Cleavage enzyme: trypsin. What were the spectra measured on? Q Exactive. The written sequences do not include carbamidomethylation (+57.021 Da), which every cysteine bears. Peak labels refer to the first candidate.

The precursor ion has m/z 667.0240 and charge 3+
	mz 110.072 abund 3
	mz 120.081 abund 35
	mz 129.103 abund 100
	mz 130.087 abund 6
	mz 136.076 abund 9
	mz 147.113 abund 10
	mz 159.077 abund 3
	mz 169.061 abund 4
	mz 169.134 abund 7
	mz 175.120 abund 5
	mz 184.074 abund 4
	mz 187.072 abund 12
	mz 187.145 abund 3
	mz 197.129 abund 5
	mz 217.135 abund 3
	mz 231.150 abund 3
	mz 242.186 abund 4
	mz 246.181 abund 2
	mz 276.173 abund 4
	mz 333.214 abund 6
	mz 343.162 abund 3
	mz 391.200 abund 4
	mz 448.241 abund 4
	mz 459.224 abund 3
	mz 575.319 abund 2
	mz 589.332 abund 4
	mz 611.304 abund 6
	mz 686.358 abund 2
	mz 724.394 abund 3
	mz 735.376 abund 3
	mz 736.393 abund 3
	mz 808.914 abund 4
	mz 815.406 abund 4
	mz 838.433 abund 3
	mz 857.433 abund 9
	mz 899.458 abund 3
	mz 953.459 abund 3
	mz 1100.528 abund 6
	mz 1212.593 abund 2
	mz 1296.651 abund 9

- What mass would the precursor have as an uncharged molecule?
  It comes to 1998.050 Da, via (m/z − 1.00728) × 3.

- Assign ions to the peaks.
  147.11 [y1]; 246.18 [y2]; 333.21 [y3]; 448.24 [y4]; 611.30 [y5]; 724.39 [y6]; 838.43 [y7]; 953.46 [y8]; 1100.53 [y9]; 1296.65 [y11]; 276.17 [b2]; 391.20 [b3]; 575.32 [b5]; 129.10 [y1-H2O]; 130.09 [y1-NH3]; 343.16 [int N(+0.98)NL]; 459.22 [int PVFN(+0.98)]; 120.08 [Imm-F]; 136.08 [Imm-Y]

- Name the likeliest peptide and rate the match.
  * FKDALKPVFN(+0.98)NLYDSVK (0.95)
* FKDALKPVFNN(+0.98)LYDSVK (0.05)

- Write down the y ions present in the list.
  y1, y2, y3, y4, y5, y6, y7, y8, y9 and y11.

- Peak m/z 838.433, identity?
  Ion: y7. m/z: 838.433. Corresponds to the last 7 residues (NLYDSVK), charge 1+.

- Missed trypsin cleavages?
  Missed after K2; count 1.